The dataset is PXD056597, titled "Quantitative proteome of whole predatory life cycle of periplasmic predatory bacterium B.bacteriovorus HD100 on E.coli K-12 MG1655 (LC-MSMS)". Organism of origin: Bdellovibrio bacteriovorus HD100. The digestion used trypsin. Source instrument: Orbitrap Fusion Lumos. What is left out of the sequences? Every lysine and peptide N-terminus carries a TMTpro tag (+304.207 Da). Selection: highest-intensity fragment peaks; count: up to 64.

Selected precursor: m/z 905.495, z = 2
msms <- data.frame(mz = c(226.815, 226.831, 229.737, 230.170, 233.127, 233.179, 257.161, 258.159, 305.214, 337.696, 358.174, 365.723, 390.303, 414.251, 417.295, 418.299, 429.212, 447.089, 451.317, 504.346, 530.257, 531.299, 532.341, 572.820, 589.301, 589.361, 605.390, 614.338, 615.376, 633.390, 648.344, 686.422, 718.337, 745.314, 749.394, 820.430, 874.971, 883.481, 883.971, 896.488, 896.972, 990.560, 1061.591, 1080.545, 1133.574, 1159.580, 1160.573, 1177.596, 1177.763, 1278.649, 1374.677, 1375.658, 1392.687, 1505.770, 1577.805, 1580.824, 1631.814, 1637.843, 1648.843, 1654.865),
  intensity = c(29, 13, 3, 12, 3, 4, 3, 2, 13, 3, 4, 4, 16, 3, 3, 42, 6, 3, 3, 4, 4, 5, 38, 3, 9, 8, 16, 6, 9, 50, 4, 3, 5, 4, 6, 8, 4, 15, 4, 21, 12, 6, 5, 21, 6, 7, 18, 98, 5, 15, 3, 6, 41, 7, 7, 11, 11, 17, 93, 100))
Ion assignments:
mz,ion
648.34,y5
749.39,y6 +T
820.43,y7 +A
1080.55,y9 +PY
1177.60,y10 +P
589.30,y10(2+)
1278.65,y11 +T
1392.69,y12 +N
418.30,b1 +L
532.34,b2 +N
633.39,b3 +T
990.56,b6 +PPY
1061.59,b7 +A
257.16,y2-17
1159.58,y10-18
1160.57,y10-17
1374.68,y12-18
1375.66,y12-17
615.38,b3-18
390.30,a1
504.35,a2
605.39,a3
896.49,precursor-18(2+)
896.97,precursor-17(2+)
358.17,internal PPY
429.21,internal PPYA
530.26,internal PPYAT
305.21,whole tag
Candidates, best first:
1. LNTPPYATTSWVR	0.99
Calculated mass: 1808.9746 Da
Intensity explained: 55%
Bond coverage: 7 of 12
Organism: Bdellovibrio bacteriovorus
Observed mass: 1808.975 Da
Residues the ladder does not order: P5-Y6, T9-R13